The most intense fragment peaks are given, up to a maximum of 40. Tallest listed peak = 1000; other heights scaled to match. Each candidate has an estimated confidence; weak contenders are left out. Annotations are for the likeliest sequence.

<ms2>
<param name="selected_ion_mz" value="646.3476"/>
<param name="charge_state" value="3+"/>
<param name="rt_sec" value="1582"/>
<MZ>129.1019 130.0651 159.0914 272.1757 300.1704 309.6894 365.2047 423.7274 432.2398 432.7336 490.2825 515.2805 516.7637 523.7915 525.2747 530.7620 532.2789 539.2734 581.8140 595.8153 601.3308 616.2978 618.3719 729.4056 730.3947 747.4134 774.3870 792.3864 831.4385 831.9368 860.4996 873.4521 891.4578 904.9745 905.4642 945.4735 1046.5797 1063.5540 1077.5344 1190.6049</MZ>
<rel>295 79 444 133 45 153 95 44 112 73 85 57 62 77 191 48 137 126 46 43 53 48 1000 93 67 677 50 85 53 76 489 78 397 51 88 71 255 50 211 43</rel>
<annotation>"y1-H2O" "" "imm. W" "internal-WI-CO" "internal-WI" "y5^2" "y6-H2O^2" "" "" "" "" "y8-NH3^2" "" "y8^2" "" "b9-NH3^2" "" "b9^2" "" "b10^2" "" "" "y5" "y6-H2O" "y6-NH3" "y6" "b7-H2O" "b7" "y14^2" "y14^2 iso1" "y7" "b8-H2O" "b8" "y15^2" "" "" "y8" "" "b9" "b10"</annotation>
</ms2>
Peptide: KFKDGDTVWIEPFRAK
How sure: strong, 90%
Mods: none | Elemental formula: C91H137N23O24 | Mass error: +0.1 ppm | Matched intensity: 82% | Cleavages seen: 7 of 15 | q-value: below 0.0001 | Source protein: 4Fe-4S ferredoxin iron-sulfur binding domain protein (Amuc_0984, B2UQS8) | Taxon: Akkermansia muciniphila | Order not shown by the fragments: K3-T7, P12-K16

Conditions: Organism: Akkermansia muciniphila ATCC BAA-835. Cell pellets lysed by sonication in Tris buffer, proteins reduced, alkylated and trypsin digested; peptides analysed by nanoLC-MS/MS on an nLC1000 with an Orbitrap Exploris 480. Recorded for this sample: strain: MucT (ATCC BAA-835); material: cells; medium: basal medium; treatment: vehicle control; time: 21 h. Proteins were proteolysed with trypsin. Acquisition details: instrument Orbitrap Exploris 480, fragmentation HCD.